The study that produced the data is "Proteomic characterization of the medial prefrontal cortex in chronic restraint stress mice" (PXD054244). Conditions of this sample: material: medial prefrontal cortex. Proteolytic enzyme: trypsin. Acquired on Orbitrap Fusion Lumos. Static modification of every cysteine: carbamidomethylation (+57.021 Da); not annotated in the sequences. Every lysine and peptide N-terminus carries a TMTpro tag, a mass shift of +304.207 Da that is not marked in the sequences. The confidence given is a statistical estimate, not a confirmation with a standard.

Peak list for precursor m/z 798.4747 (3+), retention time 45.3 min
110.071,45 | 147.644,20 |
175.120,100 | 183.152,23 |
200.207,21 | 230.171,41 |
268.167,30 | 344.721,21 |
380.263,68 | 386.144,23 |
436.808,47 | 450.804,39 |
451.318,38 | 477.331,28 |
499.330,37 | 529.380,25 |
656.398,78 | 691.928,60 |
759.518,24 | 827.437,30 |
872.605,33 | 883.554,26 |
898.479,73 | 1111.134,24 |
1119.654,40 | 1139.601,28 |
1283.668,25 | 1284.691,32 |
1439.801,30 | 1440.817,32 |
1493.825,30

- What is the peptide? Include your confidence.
  RINVLPLGSGAIAGNPLGVDR, probability 99%

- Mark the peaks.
  175.120: y1, 268.167: int(PLG), 344.721: b3²⁺, 450.804: b5²⁺, 499.330: b6²⁺, 656.398: b10²⁺, 691.928: b11²⁺, 827.437: y8, 883.554: b5-NH3, 898.479: y9, 1139.601: y12, 1283.668: y14, 1493.825: y16

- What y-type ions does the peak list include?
  y1, y8, y9, y12, y14 and y16.

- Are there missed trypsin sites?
  Yes; the enzyme missed 1, after R1.

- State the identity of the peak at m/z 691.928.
  m/z 691.928 is identified as b11²⁺, representing the first 11 residues (RINVLPLGSGA), charge 2+.

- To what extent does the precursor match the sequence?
  The deviation from the calculated m/z of 798.4698 is +6.2 ppm.